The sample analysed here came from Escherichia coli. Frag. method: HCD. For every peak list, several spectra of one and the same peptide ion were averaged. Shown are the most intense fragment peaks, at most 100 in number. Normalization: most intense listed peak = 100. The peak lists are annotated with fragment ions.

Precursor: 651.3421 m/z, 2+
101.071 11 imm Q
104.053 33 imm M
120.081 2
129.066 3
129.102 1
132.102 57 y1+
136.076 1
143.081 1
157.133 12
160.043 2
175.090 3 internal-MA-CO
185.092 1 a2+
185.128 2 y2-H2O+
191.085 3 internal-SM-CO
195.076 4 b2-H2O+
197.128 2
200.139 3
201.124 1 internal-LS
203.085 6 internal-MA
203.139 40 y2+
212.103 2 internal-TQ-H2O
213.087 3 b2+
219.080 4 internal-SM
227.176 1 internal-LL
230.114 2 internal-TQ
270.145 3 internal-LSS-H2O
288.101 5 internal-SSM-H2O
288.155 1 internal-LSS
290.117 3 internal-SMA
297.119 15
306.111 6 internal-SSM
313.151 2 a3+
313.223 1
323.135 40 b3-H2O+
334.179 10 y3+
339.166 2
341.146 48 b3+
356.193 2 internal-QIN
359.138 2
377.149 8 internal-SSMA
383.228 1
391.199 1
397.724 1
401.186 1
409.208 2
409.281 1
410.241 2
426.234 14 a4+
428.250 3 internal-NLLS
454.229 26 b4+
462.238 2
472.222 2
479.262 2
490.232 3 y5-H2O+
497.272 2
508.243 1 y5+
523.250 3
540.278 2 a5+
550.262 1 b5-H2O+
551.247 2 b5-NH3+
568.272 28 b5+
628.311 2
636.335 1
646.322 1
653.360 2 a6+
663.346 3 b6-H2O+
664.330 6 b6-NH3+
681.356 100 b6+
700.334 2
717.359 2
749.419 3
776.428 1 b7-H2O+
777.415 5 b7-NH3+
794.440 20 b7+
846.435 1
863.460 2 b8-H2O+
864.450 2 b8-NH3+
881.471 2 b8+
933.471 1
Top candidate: Q(pyro)TQINLLSSMAI
Conf.: high
Runners-up: n/a
Calculated monoisotopic mass: 1300.6697 Da
Intensity explained: 87%
Backbone bonds with an ion: 10 of 11
Source protein: Glutaredoxin 2 (grxB, P0AC59)